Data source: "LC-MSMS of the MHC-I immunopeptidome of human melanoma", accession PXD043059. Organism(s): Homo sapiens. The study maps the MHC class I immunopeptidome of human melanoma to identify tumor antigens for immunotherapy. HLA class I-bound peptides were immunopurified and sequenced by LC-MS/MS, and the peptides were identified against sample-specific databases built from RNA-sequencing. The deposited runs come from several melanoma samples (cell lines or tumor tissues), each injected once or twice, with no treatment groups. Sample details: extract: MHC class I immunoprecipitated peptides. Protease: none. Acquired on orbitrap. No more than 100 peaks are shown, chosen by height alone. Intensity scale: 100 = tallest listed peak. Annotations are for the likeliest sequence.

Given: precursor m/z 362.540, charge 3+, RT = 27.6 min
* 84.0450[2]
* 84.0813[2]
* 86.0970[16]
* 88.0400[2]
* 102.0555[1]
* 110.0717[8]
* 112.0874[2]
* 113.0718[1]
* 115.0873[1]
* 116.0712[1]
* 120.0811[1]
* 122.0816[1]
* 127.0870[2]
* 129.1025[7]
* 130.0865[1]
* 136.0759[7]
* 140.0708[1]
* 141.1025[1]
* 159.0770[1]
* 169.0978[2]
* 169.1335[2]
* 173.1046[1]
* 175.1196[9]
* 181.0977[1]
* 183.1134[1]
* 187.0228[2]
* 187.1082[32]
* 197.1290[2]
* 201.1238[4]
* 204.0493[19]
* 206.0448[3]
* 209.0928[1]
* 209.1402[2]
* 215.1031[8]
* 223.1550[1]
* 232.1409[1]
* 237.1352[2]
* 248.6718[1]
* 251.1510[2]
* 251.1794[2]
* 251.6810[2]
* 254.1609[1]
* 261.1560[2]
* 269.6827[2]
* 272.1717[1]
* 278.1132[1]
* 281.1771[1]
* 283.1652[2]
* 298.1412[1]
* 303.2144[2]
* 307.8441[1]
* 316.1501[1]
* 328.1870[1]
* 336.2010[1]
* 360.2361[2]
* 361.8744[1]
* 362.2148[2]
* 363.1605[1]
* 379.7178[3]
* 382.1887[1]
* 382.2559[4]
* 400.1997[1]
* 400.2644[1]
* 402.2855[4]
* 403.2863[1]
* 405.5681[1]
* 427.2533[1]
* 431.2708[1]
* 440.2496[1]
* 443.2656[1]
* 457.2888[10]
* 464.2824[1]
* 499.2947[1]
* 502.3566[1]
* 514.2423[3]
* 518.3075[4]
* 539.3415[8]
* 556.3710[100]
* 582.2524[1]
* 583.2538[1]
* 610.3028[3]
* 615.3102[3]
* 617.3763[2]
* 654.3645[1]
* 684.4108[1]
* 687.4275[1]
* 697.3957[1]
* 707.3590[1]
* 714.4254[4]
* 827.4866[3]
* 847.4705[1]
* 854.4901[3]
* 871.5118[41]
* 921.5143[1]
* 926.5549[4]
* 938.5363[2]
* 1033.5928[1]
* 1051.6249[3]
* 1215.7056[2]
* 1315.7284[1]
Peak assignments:
| m/z | ion |
|---|---|
| 175.1196 | y1 +R |
| 303.2144 | y2 +K |
| 556.3710 | y4 +PR |
| 336.2010 | y5++ +D |
| 379.7178 | y6++ +S |
| 871.5118 | y7 +L |
| 215.1031 | b2 +DV |
| 328.1870 | b3 +L |
| 539.3415 | y4-NH3 |
| 654.3645 | y5-NH3 |
| 854.4901 | y7-NH3 |
| 427.2533 | y7-H2O++ |
| 88.0400 | a1 |
| 187.1082 | a2 |
| 183.1134 | internal-LS-H2O |
| 201.1238 | internal-LS |
| 254.1609 | internal-PR |
| 298.1412 | internal-LSD-H2O |
| 316.1501 | internal-LSD |
| 382.2559 | internal-PRK |
| 84.0813 | immonium K-NH3 |
| 86.0970 | immonium L/I |
| 112.0874 | immonium R-NH3 |
Top candidate: DVLSDPRKR
Confidence in the match: probable, 95%
Modified residues: none
Molecular formula: C45H80N16O15
Calculated mass: 1084.5989 Da
Cleavages seen: 6 of 8
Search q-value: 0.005
Source protein: DnaJ homolog subfamily B member 1 (DNAJB1, P25685)
Residues: 53-61
Neutral mass: 1084.598 Da
Looks chimeric with: HVYNLPKGR [z=3] - y2 232.1409, b2 237.1352, y3 360.2361, b3 400.1997, y4 457.2888, b4 514.2423